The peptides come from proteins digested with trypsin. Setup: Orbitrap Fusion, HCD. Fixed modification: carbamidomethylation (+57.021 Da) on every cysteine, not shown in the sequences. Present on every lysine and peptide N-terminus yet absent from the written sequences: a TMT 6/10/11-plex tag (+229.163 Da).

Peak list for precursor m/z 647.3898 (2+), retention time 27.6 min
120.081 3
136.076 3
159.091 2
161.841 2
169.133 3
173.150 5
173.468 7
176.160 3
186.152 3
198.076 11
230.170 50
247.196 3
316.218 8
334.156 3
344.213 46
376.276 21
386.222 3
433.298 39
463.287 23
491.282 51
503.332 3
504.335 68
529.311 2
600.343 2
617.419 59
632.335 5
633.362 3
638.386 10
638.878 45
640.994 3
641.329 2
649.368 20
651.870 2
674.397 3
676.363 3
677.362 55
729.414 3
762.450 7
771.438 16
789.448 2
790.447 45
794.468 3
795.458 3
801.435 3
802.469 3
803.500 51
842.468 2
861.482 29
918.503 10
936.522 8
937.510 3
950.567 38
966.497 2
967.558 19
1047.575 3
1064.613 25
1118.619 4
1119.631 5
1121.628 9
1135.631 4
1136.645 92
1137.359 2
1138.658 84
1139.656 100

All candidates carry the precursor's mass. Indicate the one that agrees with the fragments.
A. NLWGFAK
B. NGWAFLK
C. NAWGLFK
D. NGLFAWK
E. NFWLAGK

Option E: NFWLAGK. b and y ions that find a matching peak: 4 for A, 4 for B, 5 for C, 4 for D and 12 for E.

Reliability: 99%
Fragment ions: 504.34 y3; 617.42 y4; 677.36 b3; 803.50 y5; 491.28 b2; 230.17 whole tag; 344.21 b1; 638.88 parent-NH3(2+); 790.45 b4; 433.30 y2; 950.57 y6; 861.48 b5; 463.29 a2; 376.28 y1; 649.37 a3; 638.39 parent-H2O(2+); 918.50 b6; 316.22 a1; 762.45 a4; 334.16 int(FW); 120.08 immonium F; 159.09 immonium W